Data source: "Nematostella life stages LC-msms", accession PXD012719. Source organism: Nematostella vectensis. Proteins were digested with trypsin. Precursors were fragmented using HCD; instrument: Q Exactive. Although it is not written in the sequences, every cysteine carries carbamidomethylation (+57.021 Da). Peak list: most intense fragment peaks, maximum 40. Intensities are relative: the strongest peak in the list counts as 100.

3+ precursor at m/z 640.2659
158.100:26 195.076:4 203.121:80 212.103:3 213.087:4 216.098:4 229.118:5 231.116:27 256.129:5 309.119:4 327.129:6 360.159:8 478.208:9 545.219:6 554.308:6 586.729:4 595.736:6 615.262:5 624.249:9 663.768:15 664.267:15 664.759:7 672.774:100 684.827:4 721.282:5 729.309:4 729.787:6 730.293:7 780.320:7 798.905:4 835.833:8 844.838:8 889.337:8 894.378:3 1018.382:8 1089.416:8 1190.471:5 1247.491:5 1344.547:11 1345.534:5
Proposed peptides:
1. MVETNPGTAECNHGGCGK (confident)
Modifications: only the fixed ones; Matched intensity: 84%; Bonds covered: 13 of 17; Specificity: one end was not made by the enzyme; Order not shown by the fragments: G14-K18
Annotation:
a2 203.121
int NP 212.103
int TN 216.098
int VE 229.118
b2 231.116
int PGT 256.129
b3 360.159
y5 478.208
y10^2 545.219
y11-H2O^2 586.729
y11^2 595.736
y6 615.262
y12^2 624.249
y13-H2O^2 663.768
y13-NH3^2 664.267
y13^2 672.774
b13^2 721.282
y14^2 729.787
y14^2 iso1 730.293
y15^2 780.320
y16-H2O^2 835.833
y16^2 844.838
y8 889.337
y17^2 894.378
y9 1018.382
y10 1089.416
b11 1190.471
y12 1247.491
y13 1344.547